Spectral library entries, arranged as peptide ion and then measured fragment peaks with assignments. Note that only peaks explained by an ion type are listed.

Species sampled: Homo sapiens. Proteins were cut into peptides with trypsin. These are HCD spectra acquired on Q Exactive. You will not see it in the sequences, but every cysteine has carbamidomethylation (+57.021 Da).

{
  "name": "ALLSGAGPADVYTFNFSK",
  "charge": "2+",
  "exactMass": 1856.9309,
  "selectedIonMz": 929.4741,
  "mz_values": [120.081,129.103,136.076,145.061,157.133,169.096,185.128,201.123,216.098,234.144,284.124,298.212,329.181,341.144,381.213,495.251,642.326,743.370,906.437,1005.495,1120.515,1288.618,1345.627,1416.663,1473.672],
  "intensity_values": [205,103,101,91,689,108,1000,173,105,270,238,109,92,189,182,328,263,408,431,251,305,458,438,93,89],
  "ann": ["imm(F)","y1-H2O","imm(Y)","SG internal","a2","PA internal","b2","LS internal","SGA internal","y2","PAD internal","b3","LSGA internal","GPAD internal","y3","y4","y5","y6","y7","y8","y9","y11","y12","y13","y14"]
}
Estimated confidence: 99%

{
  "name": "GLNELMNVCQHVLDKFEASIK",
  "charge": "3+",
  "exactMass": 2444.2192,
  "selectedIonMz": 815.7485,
  "mz_values": [104.053,110.072,120.081,129.102,130.086,143.118,147.113,171.113,216.098,226.082,244.093,246.090,260.196,285.156,347.228,357.176,397.172,414.196,418.267,787.904,822.459,837.424,894.465,959.980,1016.511,1050.586,1149.638,1286.696,1574.784],
  "intensity_values": [119,164,108,143,119,1000,211,402,138,255,608,198,103,220,130,319,146,218,226,207,117,100,182,370,216,247,140,135,94],
  "ann": ["imm(M)","imm(H)","imm(F)","y1-H2O","y1-NH3","a2","y1","b2","NE-CO internal","NE-H2O internal","NE internal","MN internal","y2","b3","y3","LNE internal","b4-NH3","b4","y4","y13 2+","y7","y14 2+","y15 2+","y16 2+","y17 2+","y9","y10","y11","y13"]
}
Estimated confidence: 99%

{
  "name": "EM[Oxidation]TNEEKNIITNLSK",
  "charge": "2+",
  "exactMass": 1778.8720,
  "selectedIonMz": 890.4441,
  "mz_values": [102.055,129.102,130.086,147.112,200.138,213.087,216.097,216.133,228.135,234.144,244.092,259.073,277.084,329.181,345.140,347.228,461.272,562.318,603.203,675.401,752.397,788.481,858.442,881.430,902.531,1030.625,1159.656],
  "intensity_values": [139,847,221,472,126,232,380,179,146,1000,136,413,318,114,151,376,396,740,185,343,200,126,606,155,291,260,143],
  "ann": ["a1","y1-H2O","y1-NH3","y1","NI-CO internal","b2-CH4SO","TN internal","y2-H2O","NI internal","y2","NE internal","b2-H2O","b2","ITN internal","TNE internal","y3","y4","y5","b5-H2O","y6","y13 2+","y7","parent-CH4SO 2+","parent-H2O 2+","y8","y9","y10"]
}
Estimated confidence: 99%

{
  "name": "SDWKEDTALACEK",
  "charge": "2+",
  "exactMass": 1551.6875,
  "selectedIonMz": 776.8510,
  "mz_values": [129.102,130.086,133.043,147.112,159.091,185.127,258.144,276.154,290.079,315.180,389.144,436.184,507.221,582.780,620.305,646.277,675.818,691.336,792.388,907.414,933.385,1036.458,1164.554],
  "intensity_values": [784,97,88,149,1000,88,138,114,75,157,76,343,280,154,134,66,104,114,158,182,50,442,142],
  "ann": ["y1-H2O","y1-NH3","imm(C(cam))","y1","imm(W)","AL internal","y2-H2O","y2","CE internal","WK internal","b3","y3","y4","y10 2+","y5","b5","y11 2+","y6","y7","y8","b8","y9","y10"]
}
Estimated confidence: 99%